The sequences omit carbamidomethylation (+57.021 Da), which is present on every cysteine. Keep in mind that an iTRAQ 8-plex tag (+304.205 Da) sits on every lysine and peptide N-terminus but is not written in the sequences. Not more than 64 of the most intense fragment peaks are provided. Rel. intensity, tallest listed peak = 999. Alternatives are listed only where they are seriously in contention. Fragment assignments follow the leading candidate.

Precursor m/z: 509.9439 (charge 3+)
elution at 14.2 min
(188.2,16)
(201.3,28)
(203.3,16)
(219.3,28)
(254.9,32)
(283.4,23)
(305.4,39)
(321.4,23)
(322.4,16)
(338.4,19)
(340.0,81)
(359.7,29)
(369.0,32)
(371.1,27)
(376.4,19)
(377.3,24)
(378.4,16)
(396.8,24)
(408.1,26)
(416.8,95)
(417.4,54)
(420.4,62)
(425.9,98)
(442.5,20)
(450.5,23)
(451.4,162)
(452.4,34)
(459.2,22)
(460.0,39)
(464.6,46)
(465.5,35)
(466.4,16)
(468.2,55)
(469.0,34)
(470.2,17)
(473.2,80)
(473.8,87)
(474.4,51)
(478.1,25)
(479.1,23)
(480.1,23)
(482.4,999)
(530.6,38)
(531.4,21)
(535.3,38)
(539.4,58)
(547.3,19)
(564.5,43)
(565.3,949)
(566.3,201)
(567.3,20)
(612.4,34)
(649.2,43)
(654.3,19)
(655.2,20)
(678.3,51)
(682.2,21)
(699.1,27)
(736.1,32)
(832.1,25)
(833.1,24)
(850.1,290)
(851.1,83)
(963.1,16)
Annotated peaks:
- y1 +K, 451.4
- y3 +GG, 565.3
- y4 +L, 678.3
- y4^2+, 340.0
- y5^2+ +N, 396.8
- b1 +D, 420.4
- b2 +D, 535.3
- b3 +N, 649.2
- b5 +SN, 850.1
- b5^2+, 425.9
- b6^2+ +L, 482.4
- b5-H2O^2+, 416.8
- y1 isotope, 452.4
- y3 isotope, 566.3
- b5 isotope, 851.1
Suggested sequence: DDNSNLGGK
Confidence in the match: very strong, 99%
Explained intensity: 68%
Bond coverage: 7 of 8
Measured neutral mass: 1526.810 Da
Order not shown by the fragments: none

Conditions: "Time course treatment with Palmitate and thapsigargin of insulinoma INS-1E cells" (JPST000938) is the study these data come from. Sample origin: Rattus rattus. Rat INS-1E insulinoma cells were treated with palmitate or thapsigargin over a time course (0, 4, 16, 24 h) in biological duplicate, each set labelled with iTRAQ 8-plex. The study maps the beta-cell proteome response to lipotoxicity and ER stress. Sample details: material: INS-1E insulinoma cells; strain: INS-1E. The peptides come from proteins digested with trypsin. Instrument used: LTQ Orbitrap Velos. Fragmentation used: CID. Expect fragment mass errors of up to 0.5 m/z.